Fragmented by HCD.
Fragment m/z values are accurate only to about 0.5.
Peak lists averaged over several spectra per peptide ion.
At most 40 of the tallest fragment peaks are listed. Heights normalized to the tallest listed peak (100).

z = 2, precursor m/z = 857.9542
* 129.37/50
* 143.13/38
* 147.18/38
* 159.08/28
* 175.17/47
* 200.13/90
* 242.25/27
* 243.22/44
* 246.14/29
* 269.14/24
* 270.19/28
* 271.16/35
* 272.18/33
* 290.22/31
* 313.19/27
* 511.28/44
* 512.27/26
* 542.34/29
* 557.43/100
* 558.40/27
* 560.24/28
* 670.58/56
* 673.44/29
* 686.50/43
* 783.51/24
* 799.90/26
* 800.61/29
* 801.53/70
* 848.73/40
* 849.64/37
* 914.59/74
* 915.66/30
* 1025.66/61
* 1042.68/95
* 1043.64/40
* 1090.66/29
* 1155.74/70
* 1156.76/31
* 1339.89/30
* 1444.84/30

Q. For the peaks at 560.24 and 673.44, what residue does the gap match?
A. With a residue mass of 113.08, leucine or isoleucine (L/I) matches the gap of 113.20.

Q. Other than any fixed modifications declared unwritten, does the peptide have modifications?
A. Yes. On the peptide: oxidation on W6.

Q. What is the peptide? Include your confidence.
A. AAGASW[Oxidation]IQLDEPTLVK (secure)

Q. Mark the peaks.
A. 143.13 b2; 147.18 y1; 200.13 b3; 243.22 a4; 246.14 y2; 271.16 b4; 542.34 b6-H2O; 557.43 y5; 558.40 y5 13C; 560.24 b6; 673.44 b7; 686.50 y6; 783.51 y7-H2O or b8-H2O; 801.53 y7; 848.73 prec-H2O++; 914.59 y8; 915.66 y8 13C; 1025.66 y9-NH3; 1042.68 y9; 1043.64 y9 13C; 1155.74 y10; 1156.76 y10 13C; 1444.84 y12

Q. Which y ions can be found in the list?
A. y1, y2, y5, y6, y7, y8, y9, y10 and y12.

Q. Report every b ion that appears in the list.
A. b2, b3, b4, b6 and b7.

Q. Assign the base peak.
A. The annotation at m/z 557.43 is y5, which stands for the last 5 residues (PTLVK), charge 1+.